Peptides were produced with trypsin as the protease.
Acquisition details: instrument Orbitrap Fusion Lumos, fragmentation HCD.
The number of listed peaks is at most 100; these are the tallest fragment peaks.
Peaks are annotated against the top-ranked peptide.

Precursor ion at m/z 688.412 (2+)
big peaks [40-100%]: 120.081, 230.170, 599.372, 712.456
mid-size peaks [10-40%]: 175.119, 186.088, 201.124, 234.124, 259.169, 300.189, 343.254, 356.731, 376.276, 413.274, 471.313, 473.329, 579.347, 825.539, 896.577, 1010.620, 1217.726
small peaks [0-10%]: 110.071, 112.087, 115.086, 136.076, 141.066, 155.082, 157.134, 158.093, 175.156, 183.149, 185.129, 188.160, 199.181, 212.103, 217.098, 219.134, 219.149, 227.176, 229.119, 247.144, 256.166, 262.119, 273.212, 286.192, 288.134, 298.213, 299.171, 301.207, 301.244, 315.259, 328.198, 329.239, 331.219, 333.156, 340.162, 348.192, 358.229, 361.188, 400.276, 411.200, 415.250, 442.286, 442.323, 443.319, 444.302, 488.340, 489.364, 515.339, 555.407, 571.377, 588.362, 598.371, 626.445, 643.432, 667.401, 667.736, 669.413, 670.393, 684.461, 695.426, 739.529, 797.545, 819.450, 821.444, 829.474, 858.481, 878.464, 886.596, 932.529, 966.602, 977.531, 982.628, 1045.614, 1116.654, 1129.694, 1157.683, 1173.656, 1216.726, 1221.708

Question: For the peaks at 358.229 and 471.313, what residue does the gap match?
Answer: Here the gap is 113.084, a match for leucine or isoleucine (L/I) with its residue mass of 113.084.

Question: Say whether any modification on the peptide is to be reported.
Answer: Yes, a TMT 6/10/11-plex tag on the N-terminus.

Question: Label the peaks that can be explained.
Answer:
y2+ +VT	219.134
b1+ +[TMT6plex]-A	301.207
b2+ +G	358.229
b3+ +L	471.313
b4+ +Q	599.372
b5+ +L	712.456
b6+ +L	825.539
b7+ +A	896.577
b8+ +N	1010.620
b9+ +F	1157.683
y2-H2O+	201.124
y3-H2O+	348.192
b5-NH3+	695.426
a1+	273.212
a3+	443.319
a4+	571.377
a5+	684.461
a6+	797.545
a8+	982.628
a9+	1129.694
internal LA-CO	157.134
internal AN-CO	158.093
internal LA	185.129
internal AN	186.088
internal LL-CO	199.181
internal FV-CO	219.149
internal LL	227.176
internal NF-CO	234.124
internal FV	247.144
internal NF	262.119
internal LLA	298.213
internal GLQ	299.171
internal ANF	333.156
internal NFV	361.188
Imm-F	120.081
cleaved tag	230.170

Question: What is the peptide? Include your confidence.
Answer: [TMT6plex]-AGLQLLANFVT
Probability correct: 0.99